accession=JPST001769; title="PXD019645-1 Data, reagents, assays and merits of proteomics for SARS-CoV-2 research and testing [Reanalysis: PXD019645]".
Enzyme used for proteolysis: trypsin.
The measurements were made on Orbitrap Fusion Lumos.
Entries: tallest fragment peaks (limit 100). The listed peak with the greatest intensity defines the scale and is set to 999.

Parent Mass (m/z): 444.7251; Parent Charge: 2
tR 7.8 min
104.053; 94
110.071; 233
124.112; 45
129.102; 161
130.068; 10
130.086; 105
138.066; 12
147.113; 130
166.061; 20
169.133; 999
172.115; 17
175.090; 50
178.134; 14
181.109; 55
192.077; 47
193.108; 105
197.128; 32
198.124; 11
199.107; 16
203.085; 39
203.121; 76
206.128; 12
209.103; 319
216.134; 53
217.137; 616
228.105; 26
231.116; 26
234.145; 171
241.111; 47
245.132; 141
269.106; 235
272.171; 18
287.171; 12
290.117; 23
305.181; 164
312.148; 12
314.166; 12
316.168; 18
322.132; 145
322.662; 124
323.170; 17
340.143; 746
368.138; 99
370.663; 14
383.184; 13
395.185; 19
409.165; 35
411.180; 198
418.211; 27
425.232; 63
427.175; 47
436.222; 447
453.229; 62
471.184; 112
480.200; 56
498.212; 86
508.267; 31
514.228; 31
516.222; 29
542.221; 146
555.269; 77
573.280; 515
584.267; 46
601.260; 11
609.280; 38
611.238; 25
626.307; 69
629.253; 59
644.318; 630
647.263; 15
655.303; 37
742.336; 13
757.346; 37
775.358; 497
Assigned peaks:
y1 147.113
y2 234.145
y5 644.318
y5²⁺ 322.662
y6 775.358
b2 245.132
b5 655.303
b6 742.336
y1-H2O 129.102
y1-NH3 130.086
y2-H2O 216.134
y5-H2O 626.307
y6-H2O 757.346
a2 217.137
int(C[Carbamidomethyl]LH) 411.180
int(C[Carbamidomethyl]LHS) 498.212
int(MC[Carbamidomethyl]LH) 542.221
immonium M 104.053
immonium H 110.071
Likeliest peptide: IMC[Carbamidomethyl]LHSK (prob. 0.70)